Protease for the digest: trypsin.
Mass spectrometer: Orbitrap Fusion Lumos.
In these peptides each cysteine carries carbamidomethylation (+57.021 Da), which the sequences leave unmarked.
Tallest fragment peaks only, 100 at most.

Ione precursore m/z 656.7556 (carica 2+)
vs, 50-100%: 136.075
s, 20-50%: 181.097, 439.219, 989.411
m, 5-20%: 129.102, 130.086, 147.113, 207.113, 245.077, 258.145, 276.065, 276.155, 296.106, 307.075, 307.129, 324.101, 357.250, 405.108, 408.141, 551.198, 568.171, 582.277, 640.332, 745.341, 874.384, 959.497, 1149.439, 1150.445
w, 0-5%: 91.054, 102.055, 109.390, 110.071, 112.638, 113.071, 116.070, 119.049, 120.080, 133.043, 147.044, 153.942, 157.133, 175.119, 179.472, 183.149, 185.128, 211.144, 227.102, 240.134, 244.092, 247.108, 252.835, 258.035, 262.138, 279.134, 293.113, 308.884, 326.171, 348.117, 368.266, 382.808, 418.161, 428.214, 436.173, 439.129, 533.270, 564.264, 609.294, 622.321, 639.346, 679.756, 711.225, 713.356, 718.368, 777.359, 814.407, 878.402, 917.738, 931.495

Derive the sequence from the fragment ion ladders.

The precursor ion (m/z 656.7556, charge 2+) has a neutral mass of 1311.497 Da.

Series: y; read from: C-terminus; start: water plus a proton (19.018):
y1 147.113: +128.095 = K
y2 276.155: +129.042 = E
y3 439.219: +163.064 = Y
y4 582.277: +143.058 = E(+14.02)
y5 745.341: +163.064 = Y
y6 874.384: +129.043 = E
y7 989.411: +115.027 = D
y8 1149.439: +160.028 = C(+57.02)
MH+ - last y ion: 163.06 = Y

b series from the N-terminal end, starting value H+ (1.007):
b2 324.101: +323.094 = a mass that would fit C(+57.02) + Y
b3 439.129: +115.028 = D
b4 568.171: +129.042 = E

Spectrum assigned to YCDEYE[+14.0157]YEK (calc. 1311.497 Da).

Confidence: 90%
Fragment assignments:
147.113 → y1 +K
276.155 → y2 +E
439.219 → y3 +Y
582.277 → y4 +E[+14.0157]
745.341 → y5 +Y
874.384 → y6 +E
989.411 → y7 +D
1149.439 → y8 +C
324.101 → b2 +YC
439.129 → b3 +D
568.171 → b4 +E
129.102 → y1-H2O
130.086 → y1-NH3
258.145 → y2-H2O
564.264 → y4-H2O
296.106 → a2
245.077 → int DE
276.065 → int CD
279.134 → int YE[+14.0157]-CO
293.113 → int EY
307.129 → int YE[+14.0157]
405.108 → int CDE
408.141 → int DEY
418.161 → int EYE[+14.0157]-H2O
436.173 → int EYE[+14.0157]
551.198 → int DEYE[+14.0157]
102.055 → imm E
133.043 → imm C(cam)
136.075 → imm Y
1150.445 → y8 iso1